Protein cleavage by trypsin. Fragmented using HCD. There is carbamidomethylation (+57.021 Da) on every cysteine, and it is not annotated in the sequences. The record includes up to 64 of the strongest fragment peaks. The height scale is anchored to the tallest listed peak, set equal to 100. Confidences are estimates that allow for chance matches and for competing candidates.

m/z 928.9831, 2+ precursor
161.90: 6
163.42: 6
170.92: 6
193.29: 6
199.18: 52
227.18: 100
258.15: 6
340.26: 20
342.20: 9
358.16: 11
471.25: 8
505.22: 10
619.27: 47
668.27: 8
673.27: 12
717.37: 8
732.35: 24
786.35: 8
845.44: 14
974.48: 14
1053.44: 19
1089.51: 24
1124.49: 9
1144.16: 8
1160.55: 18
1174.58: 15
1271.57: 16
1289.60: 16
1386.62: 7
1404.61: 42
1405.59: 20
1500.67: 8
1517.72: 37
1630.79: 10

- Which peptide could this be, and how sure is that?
  1) LLILDEADELINNDEK - firm, 99%

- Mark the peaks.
  a2+ 199.18 | b2+ 227.18 | y2-H2O+ 258.15 | b3+ 340.26 | internal ILD 342.20 | internal LDE 358.16 | y4+ 505.22 | y5+ 619.27 | y6+ 732.35 | y7+ 845.44 | y8+ 974.48 | y9+ 1089.51 | y10+ 1160.55 | y11-H2O+ 1271.57 | y11+ 1289.60 | y12-H2O+ 1386.62 | y12+ 1404.61 | y13-NH3+ 1500.67 | y13+ 1517.72 | y14+ 1630.79

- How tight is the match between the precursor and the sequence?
  Computed m/z 928.9780, giving +5.5 ppm error.

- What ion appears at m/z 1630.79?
  The identity of the m/z 1630.79 peak is y14+: the last 14 residues (ILDEADELINNDEK), charge 1+.

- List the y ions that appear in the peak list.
  y4, y5, y6, y7, y8, y9, y10, y11, y12, y13 and y14.

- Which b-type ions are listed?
  b2 and b3.